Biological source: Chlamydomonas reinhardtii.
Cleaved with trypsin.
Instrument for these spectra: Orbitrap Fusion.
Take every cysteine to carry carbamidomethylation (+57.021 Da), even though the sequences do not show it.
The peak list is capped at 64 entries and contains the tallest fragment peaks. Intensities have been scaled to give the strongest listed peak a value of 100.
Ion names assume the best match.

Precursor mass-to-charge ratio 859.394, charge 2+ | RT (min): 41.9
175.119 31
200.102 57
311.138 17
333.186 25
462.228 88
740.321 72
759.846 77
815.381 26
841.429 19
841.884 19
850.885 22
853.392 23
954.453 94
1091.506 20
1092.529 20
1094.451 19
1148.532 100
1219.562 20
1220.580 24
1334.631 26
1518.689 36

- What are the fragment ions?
  y1 +R at 175.12; y3 +TG at 333.19; y4 +E at 462.23; y6 +YD at 740.32; y7 +I at 853.39; y8 +T at 954.45; y9 +H at 1091.51; y10 +G at 1148.53; y11 +A at 1219.56; y15 at 1518.69; y15++ at 759.85; b2 +AQ at 200.10; precursor-NH3++ at 850.89

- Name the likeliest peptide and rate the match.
  AQGGANAGHTIYDETGR 0.99

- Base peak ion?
  That peak, m/z 1148.532, is y10: the last 10 residues (GHTIYDETGR), charge 1+.

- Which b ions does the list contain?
  b2.

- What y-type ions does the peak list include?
  y1, y3, y4, y6, y7, y8, y9, y10, y11 and y15.